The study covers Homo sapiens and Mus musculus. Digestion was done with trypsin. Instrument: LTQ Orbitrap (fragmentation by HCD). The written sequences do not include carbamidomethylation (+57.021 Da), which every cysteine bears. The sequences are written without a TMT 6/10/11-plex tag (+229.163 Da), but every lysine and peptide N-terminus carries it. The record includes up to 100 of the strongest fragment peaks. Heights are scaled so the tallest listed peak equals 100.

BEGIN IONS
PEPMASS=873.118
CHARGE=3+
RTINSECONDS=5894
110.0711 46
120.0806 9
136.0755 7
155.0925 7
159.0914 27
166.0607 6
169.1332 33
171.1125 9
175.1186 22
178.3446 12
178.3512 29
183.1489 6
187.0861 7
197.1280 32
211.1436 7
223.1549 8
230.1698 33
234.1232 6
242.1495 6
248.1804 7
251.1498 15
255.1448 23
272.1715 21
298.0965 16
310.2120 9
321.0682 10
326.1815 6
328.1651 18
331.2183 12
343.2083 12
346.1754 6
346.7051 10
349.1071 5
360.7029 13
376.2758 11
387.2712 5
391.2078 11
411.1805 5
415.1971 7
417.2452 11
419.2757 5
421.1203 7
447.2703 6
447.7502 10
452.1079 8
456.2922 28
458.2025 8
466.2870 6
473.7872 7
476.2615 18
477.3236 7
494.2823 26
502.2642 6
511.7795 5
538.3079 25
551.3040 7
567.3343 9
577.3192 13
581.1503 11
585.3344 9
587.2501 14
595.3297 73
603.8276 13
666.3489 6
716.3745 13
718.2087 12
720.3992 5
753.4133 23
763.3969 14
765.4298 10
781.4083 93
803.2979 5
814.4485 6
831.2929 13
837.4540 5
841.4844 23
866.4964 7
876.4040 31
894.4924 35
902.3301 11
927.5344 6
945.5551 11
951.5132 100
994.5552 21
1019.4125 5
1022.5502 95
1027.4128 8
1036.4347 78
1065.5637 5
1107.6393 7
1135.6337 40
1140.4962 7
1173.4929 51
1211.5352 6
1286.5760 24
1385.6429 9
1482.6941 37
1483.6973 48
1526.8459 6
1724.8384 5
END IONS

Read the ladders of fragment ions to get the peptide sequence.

Precursor (3+) at m/z 873.118: neutral mass 2616.332 Da.

y series (read from the C-terminus; start 19.018, water plus a proton):
y1 175.1186: +156.1008 = R
y2 272.1715: +97.0529 = P
y3 343.2083: +71.0368 = A
y4 456.2922: +113.0839 = L/I
y5 585.3344: +129.0422 = E
y6 716.3745: +131.0401 = M
y7 876.4040: +160.0295 = C(+57.02)
y8 1036.4347: +160.0307 = C(+57.02)
y9 1173.4929: +137.0582 = H
y10 1286.5760: +113.0831 = L/I
y11 1385.6429: +99.0669 = V
y12 1482.6941: +97.0512 = P
What is left from the last y ion to MH+: 1134.65 = a gap of unknown composition

b ladder from the N-terminus, baseline proton = 1.007:
b1 331.2183: +330.2110 = T with the terminal +229.16
b2 494.2823: +163.0640 = Y
b3 595.3297: +101.0474 = T
b4 781.4083: +186.0786 = W
b5 894.4924: +113.0841 = L/I
b6 951.5132: +57.0208 = G
b7 1022.5502: +71.0370 = A
b8 1135.6337: +113.0835 = L/I

TYTWLGALPVLHCCMELAPR matches; calculated mass 2616.322 Da. The steps do not tell L from I, so the letters chosen there are not shown by the ladders.

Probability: 90%
Fragment annotation:
- 951.5132: b6
- 1022.5502: b7
- 781.4083: b4
- 1036.4347: y8
- 595.3297: b3
- 1173.4929: y9
- 1483.6973: y12+i
- 110.0711: H immonium
- 1135.6337: b8
- 1482.6941: y12
- 894.4924: b5
- 169.1332: int(PV-CO)
- 230.1698: cleaved tag
- 197.1280: int(PV)
- 876.4040: y7
- 456.2922: y4
- 159.0914: W immonium
- 494.2823: b2
- 1286.5760: y10
- 255.1448: y2-NH3
- 753.4133: a4
- 175.1186: y1
- 994.5552: a7
- 272.1715: y2
- 298.0965: int(HC)
- 251.1498: int(LH)
- 587.2501: y9^2
- 763.3969: b4-H2O
- 577.3192: b3-H2O
- 716.3745: y6
- 331.2183: b1
- 343.2083: y3
- 581.1503: int(CCME)
- 321.0682: int(CC)
- 567.3343: a3
- 1385.6429: y11
- 310.2120: int(LPV)
- 585.3344: y5
- 171.1125: int(LG)
- 223.1549: int(LH-CO)
- 452.1079: int(CCM)
- 211.1436: int(LP)
- 421.1203: int(CME)
- 1107.6393: a8
- 136.0755: Y immonium
- 866.4964: a5
- 183.1489: int(LP-CO)
- 447.2703: int(PVLH)
- 242.1495: int(LGA)
- 326.1815: y3-NH3
- 466.2870: a2
- 1019.4125: y8-NH3
- 411.1805: int(LHC)